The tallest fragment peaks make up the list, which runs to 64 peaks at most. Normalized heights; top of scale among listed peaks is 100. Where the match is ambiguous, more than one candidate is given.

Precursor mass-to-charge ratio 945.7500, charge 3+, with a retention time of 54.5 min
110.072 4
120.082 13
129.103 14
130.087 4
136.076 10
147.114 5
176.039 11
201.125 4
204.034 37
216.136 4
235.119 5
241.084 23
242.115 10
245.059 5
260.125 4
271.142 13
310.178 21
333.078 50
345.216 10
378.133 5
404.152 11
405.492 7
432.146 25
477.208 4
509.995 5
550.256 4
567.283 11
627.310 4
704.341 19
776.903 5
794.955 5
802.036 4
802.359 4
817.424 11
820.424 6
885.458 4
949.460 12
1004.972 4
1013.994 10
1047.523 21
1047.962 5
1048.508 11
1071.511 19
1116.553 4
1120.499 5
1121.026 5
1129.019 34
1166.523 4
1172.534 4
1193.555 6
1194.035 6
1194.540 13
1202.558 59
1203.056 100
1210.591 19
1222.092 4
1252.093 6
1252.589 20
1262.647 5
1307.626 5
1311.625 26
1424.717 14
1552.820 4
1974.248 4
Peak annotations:
y1	147.114
y2	310.178
y4	567.283
y5	704.341
y6	817.424
y8	1047.523
y9	1210.591
y10	1311.625
y11	1424.717
y12	1552.820
y12^2	776.903
y13^2	820.424
y15^2	949.460
y16^2	1013.994
y17^2	1071.511
y18^2	1129.019
y19^2	1202.558
y19^3	802.036
y20^2	1252.093
y1-H2O	129.103
y1-NH3	130.087
y4-NH3	550.256
y9-NH3	1193.555
y16-H2O^2	1004.972
y18-NH3^2	1120.499
y19-NH3^2	1194.035
y21-H2O^2	1307.626
int. SK	216.136
int. FDD	378.133
Imm-H	110.072
Imm-F	120.082
Imm-Y	136.076
y19-NH3^2 isotope	1194.540
y19^2 isotope	1203.056
Leading candidate: [Carbamyl]-C[Carbamidomethyl]EVFDDEEESKLTYTEIHQEYK 90%
Mods: carbamylation on the N-terminus and carbamidomethylation on C1; Molecular formula: C122H179N29O47S; Calculated monoisotopic mass: 2834.2229 Da; Mass error: +1.9 ppm; Bond coverage: 17 of 21; Order taken from the database: C1-E2, T15-E16, Q19-E20

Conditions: The sample is from Homo sapiens. Proteolysis: trypsin. How were the ions fragmented? By HCD.